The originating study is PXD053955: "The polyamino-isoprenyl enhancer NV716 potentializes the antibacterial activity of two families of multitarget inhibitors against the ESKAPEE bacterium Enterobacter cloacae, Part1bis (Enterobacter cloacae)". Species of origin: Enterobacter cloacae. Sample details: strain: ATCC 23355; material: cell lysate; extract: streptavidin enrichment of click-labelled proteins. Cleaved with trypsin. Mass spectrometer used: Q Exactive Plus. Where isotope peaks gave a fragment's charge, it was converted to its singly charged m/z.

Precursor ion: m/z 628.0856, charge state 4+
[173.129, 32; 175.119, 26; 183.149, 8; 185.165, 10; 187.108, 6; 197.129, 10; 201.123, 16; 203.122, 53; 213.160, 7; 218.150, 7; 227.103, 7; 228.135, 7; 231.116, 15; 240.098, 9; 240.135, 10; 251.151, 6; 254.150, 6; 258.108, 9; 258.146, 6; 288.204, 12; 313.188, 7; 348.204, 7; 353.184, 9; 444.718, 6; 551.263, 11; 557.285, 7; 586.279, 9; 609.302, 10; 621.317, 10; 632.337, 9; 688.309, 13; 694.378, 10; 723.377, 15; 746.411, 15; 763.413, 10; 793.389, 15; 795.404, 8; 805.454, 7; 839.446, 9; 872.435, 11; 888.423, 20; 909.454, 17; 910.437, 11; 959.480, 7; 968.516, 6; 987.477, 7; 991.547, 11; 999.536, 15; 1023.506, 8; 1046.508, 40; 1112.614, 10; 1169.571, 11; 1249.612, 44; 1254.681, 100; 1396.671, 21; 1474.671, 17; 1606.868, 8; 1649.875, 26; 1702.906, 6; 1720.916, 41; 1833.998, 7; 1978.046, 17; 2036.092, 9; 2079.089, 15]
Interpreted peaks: y1 at 175.119, y7 at 805.454, y9 at 999.536, y10 at 1112.614, y13²⁺ at 746.411, y15 at 1649.875, y16 at 1720.916, y17 at 1833.998, y19 at 1978.046, y20 at 2079.089, b2 at 231.116, y16-H2O at 1702.906, a2 at 203.122, int(GSI-H2O) at 240.135, int(GSI) at 258.146
Peptide matches: {"MVSLTGSIATGEHIIGHTASSIK[Carbamyl]R": 0.30, "anything else": 0.70}
Precursor neutral mass: 2508.313 Da